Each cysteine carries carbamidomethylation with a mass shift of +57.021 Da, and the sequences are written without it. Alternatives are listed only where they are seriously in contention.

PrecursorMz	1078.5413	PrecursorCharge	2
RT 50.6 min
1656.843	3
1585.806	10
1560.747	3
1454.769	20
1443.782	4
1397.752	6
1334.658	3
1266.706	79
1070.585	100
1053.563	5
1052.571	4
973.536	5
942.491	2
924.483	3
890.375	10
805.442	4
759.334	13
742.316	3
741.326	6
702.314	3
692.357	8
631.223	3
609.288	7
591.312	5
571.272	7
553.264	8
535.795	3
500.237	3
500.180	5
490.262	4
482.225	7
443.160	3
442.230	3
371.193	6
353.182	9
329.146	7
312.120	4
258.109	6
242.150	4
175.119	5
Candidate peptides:
  ELQEAMGMPVPPALTTSQQK [0.99]
PTMs: none
Monoisotopic mass: 2155.0653 Da
Precursor error: +1.3 ppm
Bonds covered: 12 of 19
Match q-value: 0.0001
Protein: NAD(P)H-quinone oxidoreductase subunit K 1 (ndhK1, P19050)
Position in protein: 223-242
Neutral mass: 2155.068 Da
Ion assignments:
  242.150 int. LQ
  258.109 int. QE
  329.146 int. QEA
  353.182 b3-H2O
  371.193 b3
  442.230 int. LQEA
  482.225 b4-H2O
  490.262 y4
  500.237 b4
  535.795 y10 2+
  553.264 b5-H2O
  571.272 b5
  591.312 y5
  692.357 y6
  702.314 b6
  741.326 b7-H2O
  759.334 b7
  805.442 y7
  890.375 b8
  973.536 y9
  1052.571 y10-H2O
  1053.563 y10-NH3
  1070.585 y10
  1266.706 y12
  1397.752 y13
  1454.769 y14
  1585.806 y15
  1656.843 y16

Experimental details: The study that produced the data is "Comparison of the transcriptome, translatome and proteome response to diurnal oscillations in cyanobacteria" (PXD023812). organism=Synechocystis sp. PCC 6803 substr. GT-I. The sample: strain: PCC 6803 substrain GT-I; material: cells; medium: BG-11; setting: turbidostat photobioreactor, artificial day-night light regime, 7% CO2. Protease used: trypsin. Peptides were fragmented with HCD and the spectra were recorded on Q Exactive HF.